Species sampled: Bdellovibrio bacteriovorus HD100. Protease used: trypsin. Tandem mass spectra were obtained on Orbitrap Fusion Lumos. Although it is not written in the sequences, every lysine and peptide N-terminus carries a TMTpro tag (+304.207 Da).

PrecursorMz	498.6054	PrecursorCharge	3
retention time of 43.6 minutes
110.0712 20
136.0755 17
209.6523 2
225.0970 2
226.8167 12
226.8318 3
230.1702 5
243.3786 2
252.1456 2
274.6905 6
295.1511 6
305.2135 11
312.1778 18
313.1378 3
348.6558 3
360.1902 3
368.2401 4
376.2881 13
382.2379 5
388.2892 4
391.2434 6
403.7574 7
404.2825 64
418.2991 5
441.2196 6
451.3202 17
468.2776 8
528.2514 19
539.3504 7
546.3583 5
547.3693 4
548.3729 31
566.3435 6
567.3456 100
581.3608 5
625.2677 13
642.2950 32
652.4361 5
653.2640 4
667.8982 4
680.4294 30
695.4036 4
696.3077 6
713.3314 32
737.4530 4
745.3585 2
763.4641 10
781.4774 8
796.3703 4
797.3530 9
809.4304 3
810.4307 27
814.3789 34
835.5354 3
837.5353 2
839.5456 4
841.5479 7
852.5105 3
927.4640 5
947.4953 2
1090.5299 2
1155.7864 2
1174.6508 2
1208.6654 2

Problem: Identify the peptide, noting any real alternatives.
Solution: VYLTANSEHR
Posterior probability: 0.99
Alternatives: none found

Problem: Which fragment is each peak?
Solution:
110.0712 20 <imm H>
136.0755 17 <imm Y>
209.6523 2 <?>
225.0970 2 <?>
226.8167 12 <?>
226.8318 3 <?>
230.1702 5 <?>
243.3786 2 <?>
252.1456 2 <?>
274.6905 6 <?>
295.1511 6 <y2-NH3>
305.2135 11 <intact tag>
312.1778 18 <y2>
313.1378 3 <y5-NH3++>
348.6558 3 <y6-NH3++>
360.1902 3 <?>
368.2401 4 <?>
376.2881 13 <a1>
382.2379 5 <?>
388.2892 4 <?>
391.2434 6 <?>
403.7574 7 <?>
404.2825 64 <b1>
418.2991 5 <?>
441.2196 6 <y3>
451.3202 17 <?>
468.2776 8 <?>
528.2514 19 <y4>
539.3504 7 <a2>
546.3583 5 <?>
547.3693 4 <?>
548.3729 31 <?>
566.3435 6 <?>
567.3456 100 <b2>
581.3608 5 <?>
625.2677 13 <y5-NH3>
642.2950 32 <y5>
652.4361 5 <a3>
653.2640 4 <?>
667.8982 4 <?>
680.4294 30 <b3>
695.4036 4 <?>
696.3077 6 <y6-NH3>
713.3314 32 <y6>
737.4530 4 <?>
745.3585 2 <?>
763.4641 10 <b4-H2O>
781.4774 8 <b4>
796.3703 4 <y7-H2O>
797.3530 9 <y7-NH3>
809.4304 3 <?>
810.4307 27 <?>
814.3789 34 <y7>
835.5354 3 <?>
837.5353 2 <?>
839.5456 4 <?>
841.5479 7 <?>
852.5105 3 <b5>
927.4640 5 <y8>
947.4953 2 <?>
1090.5299 2 <y9>
1155.7864 2 <?>
1174.6508 2 <?>
1208.6654 2 <?>

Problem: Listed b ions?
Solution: b1, b2, b3, b4 and b5.

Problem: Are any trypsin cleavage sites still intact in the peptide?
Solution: The peptide contains none.

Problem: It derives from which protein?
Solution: Cytidylate kinase (cmk, Q6MP09), residues 143 to 152.

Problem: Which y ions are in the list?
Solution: y2, y3, y4, y5, y6, y7, y8 and y9.